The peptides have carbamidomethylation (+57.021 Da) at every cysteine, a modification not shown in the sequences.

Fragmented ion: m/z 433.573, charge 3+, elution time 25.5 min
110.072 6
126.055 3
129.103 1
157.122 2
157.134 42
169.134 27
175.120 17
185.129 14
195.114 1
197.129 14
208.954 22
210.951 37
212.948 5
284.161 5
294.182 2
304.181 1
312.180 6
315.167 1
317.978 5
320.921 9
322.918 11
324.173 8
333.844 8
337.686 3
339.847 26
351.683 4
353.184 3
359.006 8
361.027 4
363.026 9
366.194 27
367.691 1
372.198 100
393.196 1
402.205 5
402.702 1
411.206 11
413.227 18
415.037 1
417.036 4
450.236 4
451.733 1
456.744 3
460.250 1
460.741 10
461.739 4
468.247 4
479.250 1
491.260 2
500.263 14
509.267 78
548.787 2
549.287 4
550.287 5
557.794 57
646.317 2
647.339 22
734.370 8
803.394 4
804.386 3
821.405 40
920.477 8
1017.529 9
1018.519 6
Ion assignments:
* 175.120 = y1
* 312.180 = y2
* 413.227 = y3
* 550.287 = y4
* 647.339 = y5
* 324.173 = y5++
* 734.370 = y6
* 367.691 = y6++
* 821.405 = y7
* 411.206 = y7++
* 920.477 = y8
* 460.741 = y8++
* 1017.529 = y9
* 509.267 = y9++
* 339.847 = y9+++
* 557.794 = y10++
* 372.198 = y10+++
* 185.129 = b2
* 315.167 = y5-H2O++
* 803.394 = y7-H2O
* 804.386 = y7-NH3
* 402.205 = y7-H2O++
* 451.733 = y8-H2O++
* 500.263 = y9-H2O++
* 548.787 = y10-H2O++
* 157.134 = a2
* 169.134 = internal-PV-CO
* 195.114 = internal-PP
* 197.129 = internal-PV
* 284.161 = internal-PVS
* 294.182 = internal-PPV
* 468.247 = internal-PPVSS
* 110.072 = immonium H
Candidates:
1. ALPPVSSPHTHR (firm, 99%)
Chemical formula: C57H91N19O16; Share of listed intensity explained: 74%; Cleavages seen: 10 of 11; Protein's organism: Homo sapiens; Measured neutral mass: 1297.697 Da; Order not shown by the fragments: A1-L2

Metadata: The material is from Homo sapiens. These are HCD spectra.